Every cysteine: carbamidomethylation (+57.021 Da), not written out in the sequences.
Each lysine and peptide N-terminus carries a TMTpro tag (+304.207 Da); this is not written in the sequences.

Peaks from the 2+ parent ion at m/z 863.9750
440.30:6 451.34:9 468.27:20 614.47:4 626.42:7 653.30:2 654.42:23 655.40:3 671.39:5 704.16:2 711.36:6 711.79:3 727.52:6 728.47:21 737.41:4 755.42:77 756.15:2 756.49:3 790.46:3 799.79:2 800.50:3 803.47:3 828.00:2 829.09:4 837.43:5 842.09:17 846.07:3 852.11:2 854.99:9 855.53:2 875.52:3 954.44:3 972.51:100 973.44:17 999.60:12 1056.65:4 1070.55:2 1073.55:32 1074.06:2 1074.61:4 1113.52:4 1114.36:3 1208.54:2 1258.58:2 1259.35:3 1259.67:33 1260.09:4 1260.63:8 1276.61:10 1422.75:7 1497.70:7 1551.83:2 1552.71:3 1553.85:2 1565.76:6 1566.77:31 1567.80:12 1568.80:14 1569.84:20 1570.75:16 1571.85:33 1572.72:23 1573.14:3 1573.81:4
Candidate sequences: {"YWTPFGGYK": "99%"}
Mods: only the fixed ones
Calculated mass: 1725.9376 Da
Bonds covered: 8 of 8
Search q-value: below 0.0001
Observed mass: 1725.935 Da
Ion assignments:
440.30 6 a1
451.34 9 y1
468.27 20 b1
614.47 4 y2
626.42 7 a2
653.30 2 y3-H2O
654.42 23 b2 or y3-NH3
655.40 3 ?
671.39 5 y3
704.16 2 ?
711.36 6 y4-NH3
711.79 3 ?
727.52 6 a3
728.47 21 y4
737.41 4 b3-H2O
755.42 77 b3
756.15 2 ?
756.49 3 ?
790.46 3 ?
799.79 2 ?
800.50 3 ?
803.47 3 ?
828.00 2 ?
829.09 4 ?
837.43 5 ?
842.09 17 ?
846.07 3 ?
852.11 2 ?
854.99 9 precursor-H2O++
855.53 2 ?
875.52 3 y5
954.44 3 ?
972.51 100 y6
973.44 17 y6 iso1
999.60 12 b5
1056.65 4 ?
1070.55 2 ?
1073.55 32 y7
1074.06 2 ?
1074.61 4 ?
1113.52 4 b7
1114.36 3 b7 iso1
1208.54 2 ?
1258.58 2 b8-H2O
1259.35 3 ?
1259.67 33 y8
1260.09 4 ?
1260.63 8 ?
1276.61 10 b8
1422.75 7 ?
1497.70 7 ?
1551.83 2 ?
1552.71 3 ?
1553.85 2 ?
1565.76 6 ?
1566.77 31 ?
1567.80 12 ?
1568.80 14 ?
1569.84 20 ?
1570.75 16 ?
1571.85 33 ?
1572.72 23 ?
1573.14 3 ?
1573.81 4 ?

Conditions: The sample comes from Streptomyces formicae. The proteins were cleaved with trypsin. Precursors were fragmented using CID; instrument: Orbitrap Eclipse. Fragment masses are of low resolution, good to about 0.5 m/z.